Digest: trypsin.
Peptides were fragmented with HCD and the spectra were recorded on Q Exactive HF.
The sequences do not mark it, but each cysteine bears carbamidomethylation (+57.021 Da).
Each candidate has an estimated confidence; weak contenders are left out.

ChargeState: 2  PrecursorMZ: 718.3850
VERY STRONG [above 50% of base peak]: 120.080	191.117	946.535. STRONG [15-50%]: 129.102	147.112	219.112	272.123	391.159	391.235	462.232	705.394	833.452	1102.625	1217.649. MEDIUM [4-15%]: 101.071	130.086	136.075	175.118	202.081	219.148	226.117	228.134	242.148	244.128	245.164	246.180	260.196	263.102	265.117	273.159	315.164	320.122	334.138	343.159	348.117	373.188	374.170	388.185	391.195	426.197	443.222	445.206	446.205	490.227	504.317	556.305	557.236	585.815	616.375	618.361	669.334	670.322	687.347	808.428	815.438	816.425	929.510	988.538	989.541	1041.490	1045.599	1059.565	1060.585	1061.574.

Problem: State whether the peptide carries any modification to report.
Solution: No.

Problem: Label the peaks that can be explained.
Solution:
ion	m/z
y1	147.112
y2	260.196
y3	391.235
y4	504.317
y5	618.361
y6	705.394
y7	833.452
y8	946.535
y9	1045.599
y10	1102.625
y11	1217.649
b2	219.112
b3	334.138
b4	391.159
b5	490.227
y1-H2O	129.102
y1-NH3	130.086
y7-H2O	815.438
y7-NH3	816.425
y8-NH3	929.510
a2	191.117
a5	462.232
internal-SN	202.081
internal-NI	228.134
internal-LQ	242.148
internal-FD	263.102
internal-DGV	272.123
internal-SNI	315.164
internal-FDG	320.122
internal-LQSN	443.222
internal-SNIM	446.205
Q immonium	101.071
F immonium	120.080

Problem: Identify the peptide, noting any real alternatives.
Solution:
1. AFDGVLQSNIMLK: very high, 99%